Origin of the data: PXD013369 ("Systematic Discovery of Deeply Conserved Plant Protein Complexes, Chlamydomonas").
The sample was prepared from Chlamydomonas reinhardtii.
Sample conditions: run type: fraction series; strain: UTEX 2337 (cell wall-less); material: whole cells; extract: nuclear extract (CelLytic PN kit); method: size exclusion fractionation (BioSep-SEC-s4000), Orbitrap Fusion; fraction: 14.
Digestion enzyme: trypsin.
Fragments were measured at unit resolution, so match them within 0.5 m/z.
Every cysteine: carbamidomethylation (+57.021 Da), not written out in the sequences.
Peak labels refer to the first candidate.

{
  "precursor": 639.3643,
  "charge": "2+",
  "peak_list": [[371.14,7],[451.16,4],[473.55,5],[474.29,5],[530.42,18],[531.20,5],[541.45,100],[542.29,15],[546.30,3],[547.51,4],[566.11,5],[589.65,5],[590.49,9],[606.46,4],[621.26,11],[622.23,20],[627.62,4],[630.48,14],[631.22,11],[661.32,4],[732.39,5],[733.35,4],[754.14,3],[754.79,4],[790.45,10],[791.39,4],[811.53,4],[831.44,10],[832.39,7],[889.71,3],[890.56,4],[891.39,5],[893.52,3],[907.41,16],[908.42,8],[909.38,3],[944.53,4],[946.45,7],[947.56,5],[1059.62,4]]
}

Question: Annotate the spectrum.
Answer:
541.45: y9(2+)
630.48: prec-H2O(2+)
631.22: prec-NH3(2+)
831.44: y7
732.39: y6
944.53: y8
546.30: b5

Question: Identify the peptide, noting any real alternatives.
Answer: VPHLVVIETDR
Match probability: 98%

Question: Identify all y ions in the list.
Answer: y6, y7, y8 and y9.